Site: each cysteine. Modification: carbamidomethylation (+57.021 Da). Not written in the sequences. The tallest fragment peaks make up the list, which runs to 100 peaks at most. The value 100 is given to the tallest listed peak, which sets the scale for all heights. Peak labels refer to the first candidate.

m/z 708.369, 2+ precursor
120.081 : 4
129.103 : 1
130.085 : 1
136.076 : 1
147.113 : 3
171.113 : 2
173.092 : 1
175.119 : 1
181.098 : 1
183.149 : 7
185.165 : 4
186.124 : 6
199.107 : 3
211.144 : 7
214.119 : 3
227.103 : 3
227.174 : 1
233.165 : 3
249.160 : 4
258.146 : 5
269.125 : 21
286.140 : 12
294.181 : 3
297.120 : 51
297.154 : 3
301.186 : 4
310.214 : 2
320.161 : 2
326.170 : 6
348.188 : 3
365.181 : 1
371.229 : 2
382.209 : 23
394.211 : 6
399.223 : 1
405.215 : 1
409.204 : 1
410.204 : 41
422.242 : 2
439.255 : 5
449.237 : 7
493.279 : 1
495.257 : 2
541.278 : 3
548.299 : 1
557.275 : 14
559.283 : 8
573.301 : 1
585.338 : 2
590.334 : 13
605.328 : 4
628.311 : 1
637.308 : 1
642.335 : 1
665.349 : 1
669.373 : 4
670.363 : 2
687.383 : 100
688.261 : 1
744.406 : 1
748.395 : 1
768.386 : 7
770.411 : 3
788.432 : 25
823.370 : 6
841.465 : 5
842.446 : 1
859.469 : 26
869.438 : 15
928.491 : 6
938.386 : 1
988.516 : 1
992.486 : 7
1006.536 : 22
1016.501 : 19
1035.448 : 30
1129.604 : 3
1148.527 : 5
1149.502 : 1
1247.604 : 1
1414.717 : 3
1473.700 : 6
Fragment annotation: {"147.113": "y(1)", "294.181": "y(2)", "422.242": "y(3)", "493.279": "y(4)", "590.334": "y(5)", "687.383": "y(6)", "788.432": "y(7)", "859.469": "y(8)", "1006.536": "y(9)", "297.120": "b(4)", "410.204": "b(5)", "557.275": "b(6)", "628.311": "b(7)", "129.103": "y(1)-H2O", "130.085": "y(1)-NH3", "405.215": "y(3)-NH3", "573.301": "y(5)-NH3", "670.363": "y(6)-NH3", "841.465": "y(8)-H2O", "842.446": "y(8)-NH3", "988.516": "y(9)-H2O", "495.257": "y(9)-NH3²⁺", "269.125": "a(4)", "382.209": "a(5)", "171.113": "int TP-CO", "173.092": "int AT", "181.098": "int TP-H2O", "199.107": "int TP", "297.154": "int PAQ", "320.161": "int FAT", "394.211": "int PPAQ", "541.278": "int PPAQF", "120.081": "imm F"}
Best candidate: (-17.03)-QGGALFATPPAQFK, probability 99%
Modified residues: cyclisation to pyroglutamate on the N-terminus; Theoretical neutral mass: 1414.7245 Da; Bonds covered: 10 of 13; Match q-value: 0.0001; Taxon: Trichoplusia ni; Observed mass: 1414.723 Da

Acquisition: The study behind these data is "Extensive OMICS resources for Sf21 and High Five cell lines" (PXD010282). The study's record names Spodoptera frugiperda and Trichoplusia ni. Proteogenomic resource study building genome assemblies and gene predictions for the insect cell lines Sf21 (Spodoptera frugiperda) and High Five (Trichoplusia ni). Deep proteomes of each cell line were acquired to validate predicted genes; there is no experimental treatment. Recorded for this sample: strain: High Five; material: cells; extract: tryptic peptides, high pH reversed-phase prefractionated; method: MaxQuant Andromeda peak list, HCD FTMS. The sample was digested using trypsin. The peak lists were processed by MaxQuant, which moves fragments of known charge to their 1+ m/z.